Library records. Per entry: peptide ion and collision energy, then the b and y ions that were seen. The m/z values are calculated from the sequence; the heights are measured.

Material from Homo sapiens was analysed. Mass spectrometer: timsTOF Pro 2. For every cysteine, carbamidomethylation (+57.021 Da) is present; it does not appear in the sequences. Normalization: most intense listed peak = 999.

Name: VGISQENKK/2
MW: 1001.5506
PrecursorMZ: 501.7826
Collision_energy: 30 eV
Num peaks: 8
357.213 470 b4
389.251 331 y3
518.293 465 y4
646.352 389 y5
733.384 999 y6
846.468 941 y7
856.452 151 b8
903.489 715 y8

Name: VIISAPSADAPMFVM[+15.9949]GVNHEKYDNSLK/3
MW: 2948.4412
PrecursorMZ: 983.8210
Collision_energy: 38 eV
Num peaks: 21
213.160 883 b2
326.244 401 b3
413.276 632 b4
484.313 999 b5
576.299 347 y5
668.398 435 b7
739.435 177 b8
775.867 231 y13++
854.462 517 b9
867.457 347 y7
925.499 204 b10
977.482 367 b19++
1012.982 245 y17++
1048.501 68 y18++
1106.014 326 y19++
1106.050 163 b21++
1185.049 333 y21++
1233.575 965 y22++
1269.094 340 y23++
1312.610 306 y24++
1369.152 340 y25++

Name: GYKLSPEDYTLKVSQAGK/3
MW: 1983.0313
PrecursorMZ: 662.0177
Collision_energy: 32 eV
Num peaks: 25
275.171 147 y3
349.187 234 b3
403.230 275 y4
415.758 417 y8++
462.271 335 b4
490.262 252 y5
547.814 293 y10++
549.303 293 b5
589.330 192 y6
605.327 472 y11++
646.356 380 b6
669.849 325 y12++
698.361 188 b12++
717.425 275 y7
718.375 999 y13++
761.891 820 y14++
818.433 852 y15++
830.509 435 y8
855.441 275 b15++
882.481 504 y16++
890.425 225 b8
931.557 339 y9
1053.489 238 b9
1094.620 220 y10
1209.647 50 y11

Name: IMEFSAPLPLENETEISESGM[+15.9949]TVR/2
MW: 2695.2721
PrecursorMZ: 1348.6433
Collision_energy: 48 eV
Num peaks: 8
521.243 300 b4
522.270 437 y4
666.324 487 y6
679.312 387 b6
882.399 562 y8
889.449 125 b8
995.483 999 y9
1471.714 300 b13

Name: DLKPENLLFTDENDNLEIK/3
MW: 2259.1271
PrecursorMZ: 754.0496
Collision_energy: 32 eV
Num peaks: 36
229.118 327 b2
260.197 520 y2
357.213 269 b3
389.239 380 y3
405.721 473 b7++
462.263 386 b8++
487.743 339 y8++
502.324 339 y4
535.798 999 b9++
545.257 350 y9++
583.309 473 b5
586.322 502 b10++
595.780 473 y10++
616.366 397 y5
643.835 438 b11++
669.315 526 y11++
697.352 590 b6
708.356 695 b12++
725.857 321 y12++
731.393 286 y6
765.378 275 b13++
782.399 374 y13++
810.436 561 b7
845.436 508 y7
879.913 263 b15++
923.520 543 b8
936.455 555 b16++
974.479 269 y8
1000.976 181 b17++
1057.518 286 b18++
1070.588 263 b9
1089.506 485 y9
1171.636 199 b10
1190.554 701 y10
1337.622 321 y11
1450.706 321 y12

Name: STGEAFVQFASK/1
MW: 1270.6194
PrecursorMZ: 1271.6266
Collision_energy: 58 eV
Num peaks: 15
246.108 489 b3
375.151 560 b4
446.188 520 b5
452.250 805 y4
580.309 632 y5
593.257 999 b6
679.377 652 y6
692.325 764 b7
820.384 632 b8
826.446 459 y7
897.483 612 y8
967.452 622 b9
1038.489 754 b10
1083.547 235 y10
1125.521 102 b11

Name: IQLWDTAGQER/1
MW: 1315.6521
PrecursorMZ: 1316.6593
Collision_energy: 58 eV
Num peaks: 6
489.242 999 y4
541.313 588 b4
656.340 835 b5
661.326 588 y6
757.388 588 b6
1013.505 646 b9